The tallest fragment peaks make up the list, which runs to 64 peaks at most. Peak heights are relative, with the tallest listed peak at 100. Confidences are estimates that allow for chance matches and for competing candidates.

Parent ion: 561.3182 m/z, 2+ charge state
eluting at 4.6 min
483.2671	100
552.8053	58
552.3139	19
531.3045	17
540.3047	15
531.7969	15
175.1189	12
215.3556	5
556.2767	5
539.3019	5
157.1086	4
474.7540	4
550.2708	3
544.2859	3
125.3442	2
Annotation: 483.2671 = b5, 552.8053 = prec-NH3++, 552.3139 = prec-H2O++, 175.1189 = y1, 157.1086 = y1-H2O, 474.7540 = y10-NH3++
Candidate sequences:
1. RGPATRPPGGR - 60%

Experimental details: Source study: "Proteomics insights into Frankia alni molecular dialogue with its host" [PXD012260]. The sample is from Frankia alni ACN14a. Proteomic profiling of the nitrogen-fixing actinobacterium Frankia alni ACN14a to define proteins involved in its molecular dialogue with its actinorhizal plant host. Sample conditions: strain: ACN14a. Proteins were cut into peptides with trypsin. The instrument was Q Exactive.